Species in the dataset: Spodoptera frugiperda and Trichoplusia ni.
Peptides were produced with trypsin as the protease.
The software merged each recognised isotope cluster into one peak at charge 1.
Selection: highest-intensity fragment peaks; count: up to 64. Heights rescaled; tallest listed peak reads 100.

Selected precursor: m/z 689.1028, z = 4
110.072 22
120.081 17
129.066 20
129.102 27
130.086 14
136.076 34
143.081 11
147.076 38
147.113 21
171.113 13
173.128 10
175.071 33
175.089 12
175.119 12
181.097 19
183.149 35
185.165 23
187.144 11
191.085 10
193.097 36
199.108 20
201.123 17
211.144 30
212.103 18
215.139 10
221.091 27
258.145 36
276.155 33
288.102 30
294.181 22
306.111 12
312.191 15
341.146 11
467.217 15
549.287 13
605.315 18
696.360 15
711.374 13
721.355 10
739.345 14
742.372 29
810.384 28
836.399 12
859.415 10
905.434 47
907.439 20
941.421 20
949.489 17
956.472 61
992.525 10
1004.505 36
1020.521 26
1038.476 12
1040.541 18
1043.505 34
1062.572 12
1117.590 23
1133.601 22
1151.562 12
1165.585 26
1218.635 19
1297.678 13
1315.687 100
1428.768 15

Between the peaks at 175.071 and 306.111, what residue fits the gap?
Peak-to-peak difference 131.040; matches methionine (M), residue mass 131.040.

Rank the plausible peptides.
SSMANQRPNEPILPTIVYHTIDEK
ID confidence: 0.99

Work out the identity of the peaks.
147.113 y1 | 276.155 y2 | 605.315 y5 | 742.372 y6 | 905.434 y7 | 1004.505 y8 | 1117.590 y9 | 1218.635 y10 | 1315.687 y11 | 1428.768 y12 | 175.071 b2 | 306.111 b3 | 129.102 y1-H2O | 130.086 y1-NH3 | 258.145 y2-H2O | 1297.678 y11-H2O | 288.102 b3-H2O | 147.076 a2 | 171.113 int PT-CO | 181.097 int PT-H2O | 183.149 int PI-CO | 187.144 int TI-CO | 199.108 int PT | 211.144 int PI | 212.103 int PN | 215.139 int TI | 294.181 int LPT-H2O | 312.191 int LPT | 341.146 int PNE | 110.072 Imm-H | 136.076 Imm-Y

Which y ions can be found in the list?
y1, y2, y5, y6, y7, y8, y9, y10, y11 and y12.

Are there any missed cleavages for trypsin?
No site was missed.

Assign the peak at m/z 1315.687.
The m/z 1315.687 peak is y11, meaning the last 11 residues (PTIVYHTIDEK), charge 1+.

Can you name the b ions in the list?
b2 and b3.